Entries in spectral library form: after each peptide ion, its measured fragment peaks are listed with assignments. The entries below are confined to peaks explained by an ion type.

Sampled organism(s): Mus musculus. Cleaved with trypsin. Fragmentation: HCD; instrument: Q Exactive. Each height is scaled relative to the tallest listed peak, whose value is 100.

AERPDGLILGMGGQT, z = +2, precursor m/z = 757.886
115.05 12 GG internal
186.09 15 GQ internal
189.07 9 GM internal
213.09 17 PD internal
230.11 25 y2-H2O
231.10 28 y2-NH3
243.11 30 GGQ internal
248.12 15 y2
270.11 9 PDG internal
287.14 15 y3-H2O
344.16 31 y4-H2O
345.14 15 y4-NH3
357.19 19 b3
362.17 9 y4
374.15 11 MGGQ internal
511.79 19 b10^2
532.22 15 y6-H2O
550.23 18 y6
569.27 27 b5
663.31 22 y7
739.37 26 b7
748.88 17 p-H2O^2
824.46 21 a8
852.46 83 b8
937.55 21 a9
965.54 100 b9
1022.56 54 b10
1125.61 22 a11
1153.61 70 b11
1210.63 27 b12
1267.65 34 b13
Posterior probability: 0.99

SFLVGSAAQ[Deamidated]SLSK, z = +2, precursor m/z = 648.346
120.08 21 imm(F)
129.10 16 y1-H2O
130.09 10 y1-NH3
147.11 14 y1
185.17 23 LV-CO internal
201.12 8 SL internal
207.11 73 a2
213.16 9 LV internal
235.11 91 b2
348.19 64 b3
434.26 13 y4
563.30 5 y5
634.34 11 y6
705.38 7 y7
792.41 17 y8
831.42 6 y9-H2O
849.43 100 y9
948.50 50 y10
1061.59 15 y11
Posterior probability: 0.99

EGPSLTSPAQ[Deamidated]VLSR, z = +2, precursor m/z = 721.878
102.06 15 a1
175.12 14 y1
284.12 17 b3
353.15 18 b4-H2O
466.23 14 b5-H2O
567.28 13 b6-H2O
771.44 45 y7
858.47 48 y8
959.52 100 y9
Posterior probability: 0.90